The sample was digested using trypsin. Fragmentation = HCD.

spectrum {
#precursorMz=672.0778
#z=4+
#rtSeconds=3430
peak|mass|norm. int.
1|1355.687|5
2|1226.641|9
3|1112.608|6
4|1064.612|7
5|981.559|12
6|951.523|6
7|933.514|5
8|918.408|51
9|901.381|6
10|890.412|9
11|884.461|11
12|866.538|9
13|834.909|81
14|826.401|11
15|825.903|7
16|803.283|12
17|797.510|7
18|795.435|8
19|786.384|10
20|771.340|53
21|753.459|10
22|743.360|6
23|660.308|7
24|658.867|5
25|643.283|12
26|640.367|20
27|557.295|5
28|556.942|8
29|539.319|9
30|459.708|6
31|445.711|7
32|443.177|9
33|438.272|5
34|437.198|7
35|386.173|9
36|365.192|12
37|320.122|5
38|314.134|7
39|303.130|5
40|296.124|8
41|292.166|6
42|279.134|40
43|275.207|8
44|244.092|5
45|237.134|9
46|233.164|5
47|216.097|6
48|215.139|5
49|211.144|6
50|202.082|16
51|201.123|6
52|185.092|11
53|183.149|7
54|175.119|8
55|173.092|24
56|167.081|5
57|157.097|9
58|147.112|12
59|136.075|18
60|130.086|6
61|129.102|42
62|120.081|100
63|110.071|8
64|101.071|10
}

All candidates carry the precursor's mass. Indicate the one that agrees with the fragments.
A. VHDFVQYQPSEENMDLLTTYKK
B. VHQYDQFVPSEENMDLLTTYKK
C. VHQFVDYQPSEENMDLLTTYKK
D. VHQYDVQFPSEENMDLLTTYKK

Select B (VHQYDQFVPSEENMDLLTTYKK). The b and y ions that match come to 15 for A, 21 for B, 16 for C and 17 for D.

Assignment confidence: 99%
Annotation: 101.071 is imm. Q, 110.071 is imm. H, 120.081 is imm. F, 129.102 is y1-H2O, 130.086 is y1-NH3, 136.075 is imm. Y, 147.112 is y1, 157.097 is internal PS-CO, 167.081 is internal PS-H2O, 185.092 is internal PS, 215.139 is internal LT, 216.097 is internal DQ-CO, 237.134 is b2, 244.092 is internal DQ, 275.207 is y2, 292.166 is internal YK, 296.124 is internal PSE-H2O, 314.134 is internal PSE, 365.192 is b3, 386.173 is b6 2+, 438.272 is y3, 443.177 is internal PSEE, 459.708 is b7 2+, 539.319 is y4, 556.942 is y14 3+, 640.367 is y5, 643.283 is b5, 753.459 is y6, 771.340 is b6, 786.384 is y13 2+, 825.903 is y14-H2O 2+, 826.401 is y14-NH3 2+, 834.909 is y14 2+, 866.538 is y7, 890.412 is a7, 901.381 is b7-NH3, 918.408 is b7, 981.559 is y8, 1112.608 is y9, 1226.641 is y10, 1355.687 is y11